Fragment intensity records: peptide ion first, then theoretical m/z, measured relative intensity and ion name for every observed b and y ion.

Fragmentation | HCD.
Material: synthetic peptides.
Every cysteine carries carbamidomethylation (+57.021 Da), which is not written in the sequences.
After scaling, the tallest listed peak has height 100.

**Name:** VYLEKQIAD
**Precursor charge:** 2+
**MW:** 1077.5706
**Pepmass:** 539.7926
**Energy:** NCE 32
263.139 : 100 <b2>
816.446 : 94 <y7>
761.419 : 65 <b6>
703.362 : 55 <y6>
205.082 : 52 <y2>
574.320 : 48 <y5>
134.045 : 46 <y1>
979.509 : 30 <y8>
874.503 : 27 <b7>
446.225 : 20 <y4>
376.223 : 12 <b3>
505.266 : 8 <b4>

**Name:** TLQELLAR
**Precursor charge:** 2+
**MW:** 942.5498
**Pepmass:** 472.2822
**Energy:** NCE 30
729.425 : 100 <y6>
601.367 : 43 <y5>
215.139 : 25 <b2>
472.324 : 23 <y4>
359.240 : 16 <y3>
246.156 : 15 <y2>
175.119 : 7 <y1>
365.216 : 6 <y6(2+)>
343.198 : 4 <b3>
842.509 : 3 <y7>
421.758 : 3 <y7(2+)>
236.666 : 2 <y4(2+)>
585.324 : 1 <b5>

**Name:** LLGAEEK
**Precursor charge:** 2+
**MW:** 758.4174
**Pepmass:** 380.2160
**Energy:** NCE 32
533.257 : 100 <y5>
147.113 : 48 <y1>
646.341 : 42 <y6>
276.155 : 35 <y2>
227.175 : 11 <b2>
476.235 : 11 <y4>
405.198 : 9 <y3>
323.674 : 2 <y6(2+)>

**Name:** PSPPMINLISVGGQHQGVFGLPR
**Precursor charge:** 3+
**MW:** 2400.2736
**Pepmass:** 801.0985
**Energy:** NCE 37
745.436 : 100 <y7>
873.494 : 80 <y8>
1438.755 : 52 <y14>
1252.655 : 49 <y12>
589.346 : 42 <y5>
185.092 : 37 <b2>
272.172 : 37 <y2>
1010.553 : 37 <y9>
719.881 : 34 <y14(2+)>
505.780 : 32 <y9(2+)>
442.277 : 25 <y4>
175.119 : 24 <y1>
776.423 : 22 <y15(2+)>
626.831 : 20 <y12(2+)>
1351.723 : 15 <y13>
1551.839 : 15 <y15>
1195.633 : 14 <y11>
889.987 : 14 <y17(2+)>
737.365 : 12 <b7>
688.414 : 12 <y6>
676.365 : 12 <y13(2+)>
946.529 : 12 <y18(2+)>
282.145 : 11 <b3>
598.320 : 8 <y11(2+)>
850.449 : 7 <b8>
385.256 : 6 <y3>
1060.575 : 5 <y20(2+)>
1109.102 : 5 <y21(2+)>
1778.966 : 5 <y17>
1138.612 : 5 <y10>
510.238 : 5 <b5>
832.965 : 4 <y16(2+)>

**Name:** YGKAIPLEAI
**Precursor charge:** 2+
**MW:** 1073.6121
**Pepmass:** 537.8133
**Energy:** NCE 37
132.102 : 100 <y1>
203.139 : 63 <y2>
533.308 : 51 <b5>
420.224 : 43 <b4>
630.361 : 24 <b6>
743.445 : 22 <b7>
349.187 : 22 <b3>
872.488 : 18 <b8>
315.684 : 12 <b6(2+)>
542.318 : 11 <y5>

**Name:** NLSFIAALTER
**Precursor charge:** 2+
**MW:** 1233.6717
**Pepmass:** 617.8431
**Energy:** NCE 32
1007.552 : 100 <y9>
660.367 : 69 <y6>
228.134 : 56 <b2>
773.452 : 46 <y7>
920.520 : 44 <y8>
589.330 : 25 <y5>
315.166 : 11 <b3>
175.119 : 10 <y1>
405.209 : 9 <y3>
518.293 : 9 <y4>
462.235 : 3 <b4>
304.162 : 3 <y2>
575.319 : 2 <b5>
504.280 : 1 <y9(2+)>
646.356 : 1 <b6>
387.229 : 1 <y7(2+)>
1120.636 : 1 <y10>

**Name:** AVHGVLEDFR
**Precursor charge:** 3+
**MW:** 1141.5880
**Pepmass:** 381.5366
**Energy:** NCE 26
322.187 : 100 <y2>
464.262 : 55 <b5>
437.214 : 49 <y3>
566.257 : 47 <y4>
365.193 : 34 <b4>
577.346 : 21 <b6>
175.119 : 18 <y1>
308.172 : 8 <b3>
679.341 : 5 <y5>
340.174 : 2 <y5(2+)>
219.111 : 2 <y3(2+)>
835.431 : 2 <y7>
486.749 : 2 <y8(2+)>
706.388 : 1 <b7>
289.176 : 1 <b6(2+)>
536.283 : 1 <y9(2+)>
232.634 : 1 <b5(2+)>
171.113 : 1 <b2>

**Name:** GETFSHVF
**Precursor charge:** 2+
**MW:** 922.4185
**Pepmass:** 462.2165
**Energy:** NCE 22
737.362 : 100 <y6>
166.086 : 81 <y1>
187.071 : 66 <b2>
369.184 : 41 <y6(2+)>
636.314 : 40 <y5>
489.246 : 31 <y4>
288.119 : 18 <b3>
758.347 : 11 <b7>
265.155 : 7 <y2>
402.214 : 6 <y3>

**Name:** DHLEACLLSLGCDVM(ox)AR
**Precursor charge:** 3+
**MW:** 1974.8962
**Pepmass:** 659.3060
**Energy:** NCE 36
726.288 : 100 <b6>
824.339 : 72 <y7>
839.372 : 57 <b7>
566.257 : 49 <b5>
253.093 : 37 <b2>
495.220 : 30 <b4>
366.177 : 29 <b3>
1024.455 : 24 <y9>
607.287 : 22 <y5>
492.260 : 21 <y4>
767.317 : 21 <y6>
937.423 : 13 <y8>
952.456 : 13 <b8>
175.119 : 12 <y1>
363.647 : 11 <b6(2+)>
393.191 : 11 <y3>
246.156 : 10 <y2>
1039.488 : 9 <b9>
520.247 : 5 <b9(2+)>
384.162 : 5 <y6(2+)>
420.189 : 3 <b7(2+)>
1137.539 : 2 <y10>